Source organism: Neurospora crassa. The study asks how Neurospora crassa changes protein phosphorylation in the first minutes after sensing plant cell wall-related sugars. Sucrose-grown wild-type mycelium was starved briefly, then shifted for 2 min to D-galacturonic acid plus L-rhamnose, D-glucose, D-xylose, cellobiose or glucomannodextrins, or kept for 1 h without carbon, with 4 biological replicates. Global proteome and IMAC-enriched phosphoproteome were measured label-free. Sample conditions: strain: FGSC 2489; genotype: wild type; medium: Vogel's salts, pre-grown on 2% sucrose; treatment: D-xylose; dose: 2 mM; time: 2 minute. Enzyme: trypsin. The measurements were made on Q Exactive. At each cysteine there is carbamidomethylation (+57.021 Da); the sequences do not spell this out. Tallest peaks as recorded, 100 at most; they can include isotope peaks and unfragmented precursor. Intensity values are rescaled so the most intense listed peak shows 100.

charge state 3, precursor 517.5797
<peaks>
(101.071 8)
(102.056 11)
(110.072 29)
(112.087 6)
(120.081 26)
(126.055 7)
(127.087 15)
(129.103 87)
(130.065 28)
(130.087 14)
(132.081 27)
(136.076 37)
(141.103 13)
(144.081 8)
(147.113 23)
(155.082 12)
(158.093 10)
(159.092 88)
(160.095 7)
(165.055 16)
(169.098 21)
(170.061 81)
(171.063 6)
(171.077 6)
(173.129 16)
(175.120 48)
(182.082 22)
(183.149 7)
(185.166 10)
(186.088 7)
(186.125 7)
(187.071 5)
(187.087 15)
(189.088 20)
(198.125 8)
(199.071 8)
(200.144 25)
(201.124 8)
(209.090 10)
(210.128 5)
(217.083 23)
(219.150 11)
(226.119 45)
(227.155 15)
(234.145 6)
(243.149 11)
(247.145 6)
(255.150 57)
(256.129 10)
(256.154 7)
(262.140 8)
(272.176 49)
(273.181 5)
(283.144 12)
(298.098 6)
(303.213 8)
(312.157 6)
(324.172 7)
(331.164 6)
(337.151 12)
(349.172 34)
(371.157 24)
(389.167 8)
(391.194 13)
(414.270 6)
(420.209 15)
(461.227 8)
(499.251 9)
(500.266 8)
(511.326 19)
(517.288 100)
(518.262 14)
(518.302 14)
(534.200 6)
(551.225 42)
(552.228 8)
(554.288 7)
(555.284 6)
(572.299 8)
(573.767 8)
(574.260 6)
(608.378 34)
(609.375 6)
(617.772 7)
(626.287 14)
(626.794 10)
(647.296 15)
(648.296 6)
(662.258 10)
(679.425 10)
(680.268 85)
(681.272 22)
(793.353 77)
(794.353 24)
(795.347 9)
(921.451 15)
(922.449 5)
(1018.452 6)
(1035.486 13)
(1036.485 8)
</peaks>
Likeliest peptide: WLSENKLECSER
Certainty: near certain, 99%
Runners-up: none close
Modifications: only the fixed ones
Calculated mass: 1549.7195 Da
Error: -1.4 ppm
Explained intensity: 33%
Cleavages seen: 8 of 11
From protein: Clathrin heavy chain (NCU02510, Q7SHV2)
Position in protein: 454-465
Species: Neurospora crassa
Observed mass: 1549.717 Da
Order not shown by the fragments: W1-L2, S3-E4, S10-E11
Fragment ions:
m/z 159.092: W immonium
m/z 680.268: y5
m/z 793.353: y6
m/z 272.176: a2
m/z 175.120: y1
m/z 551.225: y4
m/z 794.353: y6 iso1
m/z 681.272: y5 iso1
m/z 921.451: y7
m/z 626.287: y10 2+
m/z 1035.486: y8
m/z 391.194: y3
m/z 102.056: E immonium
m/z 158.093: y1-NH3
m/z 662.258: y5-H2O
m/z 626.794: y10 2+ iso1
m/z 461.227: y7 2+
m/z 1036.485: y8 iso1
m/z 552.228: y4 iso1
m/z 573.767: y9-H2O 2+
m/z 617.772: y10-NH3 2+
m/z 160.095: W immonium iso1
m/z 574.260: y9-NH3 2+
m/z 534.200: y4-NH3
m/z 112.087: R-NH3 immonium
m/z 273.181: a2 iso1
m/z 922.449: y7 iso1